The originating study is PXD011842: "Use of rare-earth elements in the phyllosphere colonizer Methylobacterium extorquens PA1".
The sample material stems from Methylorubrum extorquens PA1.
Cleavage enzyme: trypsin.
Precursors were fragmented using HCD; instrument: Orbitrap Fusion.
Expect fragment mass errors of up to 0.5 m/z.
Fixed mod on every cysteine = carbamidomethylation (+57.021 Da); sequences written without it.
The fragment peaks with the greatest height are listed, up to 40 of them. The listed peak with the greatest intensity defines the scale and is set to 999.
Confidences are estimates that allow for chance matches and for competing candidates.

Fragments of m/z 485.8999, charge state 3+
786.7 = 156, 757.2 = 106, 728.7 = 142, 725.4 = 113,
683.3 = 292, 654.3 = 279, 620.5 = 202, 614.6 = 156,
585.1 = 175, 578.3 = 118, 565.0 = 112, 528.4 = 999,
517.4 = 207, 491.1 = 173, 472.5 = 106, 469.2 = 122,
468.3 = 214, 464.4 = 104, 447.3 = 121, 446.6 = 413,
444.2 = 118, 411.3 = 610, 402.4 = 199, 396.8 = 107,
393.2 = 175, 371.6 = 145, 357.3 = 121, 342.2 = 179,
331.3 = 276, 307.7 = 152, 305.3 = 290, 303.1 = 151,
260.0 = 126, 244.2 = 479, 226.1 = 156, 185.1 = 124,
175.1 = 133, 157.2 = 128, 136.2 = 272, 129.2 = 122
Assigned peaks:
136.2,imm. Y
157.2,y(1)-H2O
175.1,y(1)
305.3,y(4)^2
331.3,y(2)
411.3,y(6)^2
446.6,y(7)^2 or y(3)
528.4,y(8)^2
585.1,y(9)^2
620.5,y(10)^2
Peptide: ESALYAPDYDRR
Posterior probability: 0.99
PTMs: none
Calculated mass: 1454.6790 Da
Precursor mass error: -0.8 ppm
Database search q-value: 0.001
Order not shown by the fragments: E1-S2, Y5-A6, P7-D8, Y9-D10